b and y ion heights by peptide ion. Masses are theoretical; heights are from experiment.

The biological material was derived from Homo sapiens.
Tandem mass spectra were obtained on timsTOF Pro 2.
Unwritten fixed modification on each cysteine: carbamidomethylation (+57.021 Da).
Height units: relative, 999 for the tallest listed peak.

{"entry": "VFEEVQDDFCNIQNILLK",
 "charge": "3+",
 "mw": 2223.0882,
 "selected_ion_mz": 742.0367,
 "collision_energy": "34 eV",
 "peak_list": {"247.14": [524, "b2"], "373.28": [765, "y3"], "376.19": [572, "b3"], "505.23": [97, "b4"], "558.32": [935, "y9^2"], "600.41": [500, "y5"], "604.30": [790, "b5"], "728.47": [660, "y6"], "732.36": [999, "b6"], "746.88": [314, "y12^2"], "841.55": [588, "y7"], "847.38": [524, "b7"], "860.44": [72, "y14^2"], "924.96": [387, "y15^2"], "955.59": [419, "y8"], "962.41": [346, "b8"], "989.48": [604, "y16^2"], "1109.48": [677, "b9"], "1115.62": [362, "y9"], "1383.55": [379, "b11"]}}

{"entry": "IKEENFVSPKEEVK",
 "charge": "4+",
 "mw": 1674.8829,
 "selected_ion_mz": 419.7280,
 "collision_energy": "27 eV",
 "peak_list": {"365.21": [884, "y6^2"], "375.22": [831, "y3"], "474.25": [248, "b8^2"], "504.27": [999, "y4"], "614.31": [583, "b5"], "632.36": [663, "y5"], "729.41": [778, "y6"], "765.40": [716, "b13^2"], "816.45": [760, "y7"], "915.51": [354, "y8"]}}

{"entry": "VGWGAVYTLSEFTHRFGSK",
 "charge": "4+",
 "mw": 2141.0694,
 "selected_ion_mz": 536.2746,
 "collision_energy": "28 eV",
 "peak_list": {"291.17": [435, "y3"], "400.20": [497, "b4"], "438.23": [452, "y4"], "471.24": [419, "b5"], "490.26": [692, "y8^2"], "554.78": [954, "y9^2"], "570.30": [999, "b6"], "594.34": [273, "y5"], "598.30": [619, "y10^2"], "654.84": [798, "y11^2"], "705.36": [636, "y12^2"], "731.39": [647, "y6"], "786.89": [491, "y13^2"], "832.44": [809, "y7"], "834.41": [413, "b8"], "836.43": [514, "y14^2"], "900.46": [469, "y16^2"], "926.46": [458, "b16^2"], "979.51": [469, "y8"], "1195.59": [312, "y10"]}}

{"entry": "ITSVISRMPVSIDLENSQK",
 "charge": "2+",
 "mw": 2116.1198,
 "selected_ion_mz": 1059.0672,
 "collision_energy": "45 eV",
 "peak_list": {"476.25": [999, "y4"], "718.37": [939, "y6"], "757.46": [678, "b7"], "833.40": [297, "y7"], "888.50": [797, "b8"], "946.48": [619, "y8"], "985.55": [987, "b9"], "1033.52": [250, "y9"], "1084.62": [285, "b10"], "1516.78": [107, "y13"]}}

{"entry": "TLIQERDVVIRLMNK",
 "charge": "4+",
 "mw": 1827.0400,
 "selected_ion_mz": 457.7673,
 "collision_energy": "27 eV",
 "peak_list": {"261.16": [999, "y2"], "686.89": [753, "y11^2"], "750.92": [701, "y12^2"], "774.47": [395, "y6"], "807.46": [589, "y13^2"], "873.53": [462, "y7"], "1087.63": [67, "y9"], "1372.77": [75, "y11"]}}

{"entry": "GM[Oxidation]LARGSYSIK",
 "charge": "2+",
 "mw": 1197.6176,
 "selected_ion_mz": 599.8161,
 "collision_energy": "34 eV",
 "peak_list": {"347.23": [731, "y3"], "510.29": [449, "y4"], "545.29": [159, "b5"], "602.31": [818, "b6"], "654.35": [384, "y6"], "689.34": [999, "b7"], "852.40": [405, "b8"], "881.48": [391, "y8"], "939.44": [608, "b9"], "994.57": [333, "y9"], "1052.52": [905, "b10"]}}

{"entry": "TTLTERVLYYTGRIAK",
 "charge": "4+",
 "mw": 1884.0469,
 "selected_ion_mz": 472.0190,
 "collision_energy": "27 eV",
 "peak_list": {"323.21": [476, "y6^2"], "486.27": [356, "y8^2"], "544.36": [256, "y5"], "645.40": [999, "y6"], "670.40": [192, "y11^2"], "671.36": [376, "b11^2"], "702.38": [392, "b6"], "734.92": [424, "y12^2"], "785.44": [451, "y13^2"], "801.45": [232, "b7"], "808.47": [755, "y7"], "841.98": [428, "y14^2"], "971.53": [336, "y8"]}}

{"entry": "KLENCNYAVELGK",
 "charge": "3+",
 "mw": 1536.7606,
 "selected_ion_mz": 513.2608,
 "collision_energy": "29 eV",
 "peak_list": {"204.13": [871, "y2"], "242.19": [596, "b2"], "317.22": [890, "y3"], "371.23": [455, "b3"], "380.18": [807, "b6^2"], "446.26": [634, "y4"], "447.24": [77, "y8^2"], "461.71": [999, "b7^2"], "485.27": [788, "b4"], "545.33": [608, "y5"], "616.37": [800, "y6"], "645.30": [493, "b5"], "759.35": [557, "b6"], "779.43": [327, "y7"], "893.47": [340, "y8"], "922.41": [538, "b7"]}}

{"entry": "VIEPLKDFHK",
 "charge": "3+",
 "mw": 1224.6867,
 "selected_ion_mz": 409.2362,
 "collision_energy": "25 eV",
 "peak_list": {"213.16": [668, "b2"], "394.23": [987, "y6^2"], "431.24": [614, "y3"], "442.75": [614, "y7^2"], "507.27": [903, "y8^2"], "546.27": [397, "y4"], "552.34": [819, "b5"], "563.82": [247, "y9^2"], "674.36": [999, "y5"], "787.45": [415, "y6"], "884.50": [831, "y7"], "1013.54": [313, "y8"]}}